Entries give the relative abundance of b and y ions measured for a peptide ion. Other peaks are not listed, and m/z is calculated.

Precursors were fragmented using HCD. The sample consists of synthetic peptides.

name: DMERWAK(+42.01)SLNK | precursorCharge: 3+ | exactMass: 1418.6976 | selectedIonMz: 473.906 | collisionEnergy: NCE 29
peak_mz | rel. int. (%) | assignment
147.113 | 14 | y1
247.075 | 10 | b2
261.156 | 15 | y2
316.192 | 4 | y5++
374.240 | 5 | y3
461.272 | 26 | y4
522.801 | 21 | y8++
532.218 | 2 | b4
587.322 | 100 | y9++
631.377 | 15 | y5
652.843 | 8 | y10++
702.414 | 5 | y6
718.298 | 4 | b5
789.335 | 4 | b6

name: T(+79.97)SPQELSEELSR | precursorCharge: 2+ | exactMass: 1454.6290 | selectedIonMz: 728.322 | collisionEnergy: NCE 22
peak_mz | rel. int. (%) | assignment
175.119 | 4 | y1
262.151 | 8 | y2
375.235 | 4 | y3
504.278 | 6 | y4
594.299 | 100 | y10++
633.320 | 8 | y5
637.815 | 17 | y11++
720.352 | 27 | y6
736.291 | 2 | b6
833.436 | 21 | y7
962.479 | 7 | y8
1090.537 | 11 | y9
1187.590 | 9 | y10
1274.622 | 5 | y11

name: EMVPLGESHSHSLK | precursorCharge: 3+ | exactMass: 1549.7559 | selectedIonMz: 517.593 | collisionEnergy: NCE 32
peak_mz | rel. int. (%) | assignment
147.113 | 8 | y1
260.197 | 4 | y2
261.090 | 23 | b2
347.229 | 6 | y3
360.159 | 2 | b3
398.209 | 20 | y7++
484.288 | 4 | y4
491.241 | 30 | y9++
547.783 | 29 | y10++
571.320 | 8 | y5
596.309 | 100 | y11++
645.844 | 9 | y12++
708.379 | 5 | y6
795.411 | 9 | y7
924.453 | 3 | y8
981.475 | 29 | y9
1094.559 | 9 | y10
1191.612 | 1 | y11

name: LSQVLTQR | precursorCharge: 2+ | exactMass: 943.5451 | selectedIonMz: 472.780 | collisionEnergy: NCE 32
peak_mz | rel. int. (%) | assignment
175.119 | 25 | y1
201.123 | 15 | b2
259.158 | 3 | y4++
303.178 | 12 | y2
329.182 | 11 | b3
372.722 | 1 | y6++
404.225 | 51 | y3
428.250 | 5 | b4
517.309 | 100 | y4
616.378 | 93 | y5
744.436 | 51 | y6
831.468 | 63 | y7

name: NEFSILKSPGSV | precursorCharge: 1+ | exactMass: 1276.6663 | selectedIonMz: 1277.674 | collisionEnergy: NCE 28
peak_mz | rel. int. (%) | assignment
244.093 | 8 | b2
359.193 | 10 | y4
391.161 | 13 | b3
446.225 | 5 | y5
478.193 | 15 | b4
574.320 | 23 | y6
591.277 | 17 | b5
687.404 | 14 | y7
704.361 | 22 | b6
800.488 | 2 | y8
832.456 | 9 | b7
887.520 | 4 | y9
919.488 | 100 | b8
1016.541 | 4 | b9
1034.588 | 5 | y10
1160.595 | 6 | b11

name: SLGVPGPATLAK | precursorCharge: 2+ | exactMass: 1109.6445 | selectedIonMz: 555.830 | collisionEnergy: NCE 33
peak_mz | rel. int. (%) | assignment
147.113 | 2 | y1
201.123 | 25 | b2
258.145 | 61 | b3
300.689 | 1 | y6++
357.213 | 6 | b4
377.727 | 12 | y8++
432.282 | 4 | y4
600.372 | 8 | y6
608.340 | 7 | b7
657.393 | 7 | y7
754.446 | 100 | y8
910.536 | 9 | y10

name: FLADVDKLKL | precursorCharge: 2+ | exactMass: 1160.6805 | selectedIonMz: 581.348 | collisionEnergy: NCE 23
peak_mz | rel. int. (%) | assignment
132.102 | 5 | y1
260.197 | 8 | y2
261.160 | 52 | b2
332.197 | 9 | b3
447.224 | 5 | b4
451.271 | 23 | y8++
501.376 | 4 | y4
507.813 | 18 | y9++
515.800 | 28 | b9++
616.403 | 9 | y5
661.319 | 6 | b6
715.471 | 12 | y6
830.498 | 20 | y7
901.535 | 100 | y8
1014.619 | 6 | y9
1030.593 | 3 | b9

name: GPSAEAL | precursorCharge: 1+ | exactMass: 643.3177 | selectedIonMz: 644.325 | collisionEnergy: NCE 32
peak_mz | rel. int. (%) | assignment
132.102 | 31 | y1
155.081 | 55 | b2
203.139 | 36 | y2
242.114 | 100 | b3
313.151 | 73 | b4
332.182 | 13 | y3
442.193 | 91 | b5
513.230 | 82 | b6
587.304 | 15 | y6

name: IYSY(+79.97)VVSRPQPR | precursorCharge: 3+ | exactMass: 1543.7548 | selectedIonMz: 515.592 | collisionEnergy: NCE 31
peak_mz | rel. int. (%) | assignment
175.119 | 1 | y1
272.172 | 3 | y2
277.155 | 3 | b2
370.712 | 5 | y6++
420.246 | 5 | y7++
469.780 | 5 | y8++
497.283 | 6 | y4
591.295 | 8 | y9++
634.811 | 100 | y10++
716.343 | 64 | y11++

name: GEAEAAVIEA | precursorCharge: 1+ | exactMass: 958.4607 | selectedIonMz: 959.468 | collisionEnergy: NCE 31
peak_mz | rel. int. (%) | assignment
187.071 | 24 | b2
219.098 | 7 | y2
258.108 | 56 | b3
332.182 | 8 | y3
387.151 | 27 | b4
458.188 | 36 | b5
502.287 | 1 | y5
529.225 | 100 | b6
628.294 | 52 | b7
741.378 | 6 | b8
870.420 | 1 | b9